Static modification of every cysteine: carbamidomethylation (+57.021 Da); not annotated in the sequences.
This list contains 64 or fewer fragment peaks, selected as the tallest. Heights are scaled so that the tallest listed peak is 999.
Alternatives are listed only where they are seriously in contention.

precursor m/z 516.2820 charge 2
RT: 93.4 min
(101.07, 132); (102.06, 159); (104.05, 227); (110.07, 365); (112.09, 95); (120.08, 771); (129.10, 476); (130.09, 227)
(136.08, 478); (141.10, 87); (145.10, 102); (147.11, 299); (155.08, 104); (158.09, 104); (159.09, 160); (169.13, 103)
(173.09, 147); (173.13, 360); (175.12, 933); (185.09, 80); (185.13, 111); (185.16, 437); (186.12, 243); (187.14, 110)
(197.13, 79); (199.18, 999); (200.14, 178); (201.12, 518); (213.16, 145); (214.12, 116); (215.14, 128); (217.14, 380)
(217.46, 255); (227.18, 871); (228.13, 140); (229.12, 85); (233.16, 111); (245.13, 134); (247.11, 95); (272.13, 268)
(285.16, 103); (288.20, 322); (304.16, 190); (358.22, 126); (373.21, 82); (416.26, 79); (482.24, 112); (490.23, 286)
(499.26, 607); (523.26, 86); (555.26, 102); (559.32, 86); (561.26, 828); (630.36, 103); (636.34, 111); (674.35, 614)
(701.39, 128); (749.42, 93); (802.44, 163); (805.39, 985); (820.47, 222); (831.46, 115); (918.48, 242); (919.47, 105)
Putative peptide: LLMIAGEER, almost certain, 99%
Formula: C44H78N12O14S | Calculated monoisotopic mass: 1030.5481 Da | Error: +1.3 ppm | Share of listed intensity explained: 38% | Bonds covered: 6 of 8
Peak labels:
  199.18 a2+
  805.39 y7+
  175.12 y1+
  227.18 b2+
  561.26 y5+
  674.35 y6+
  490.23 y4+
  104.05 immonium M
  304.16 y2+
  102.06 immonium E
  358.22 b3+
  158.09 y1-NH3+
  112.09 immonium R-NH3

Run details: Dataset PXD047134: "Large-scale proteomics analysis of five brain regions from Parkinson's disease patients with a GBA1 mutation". The sample was taken from Homo sapiens. The sample: material: brain tissue; clinical group: control. Proteolysis was carried out with trypsin. Precursors were fragmented using HCD; instrument: Q Exactive HF.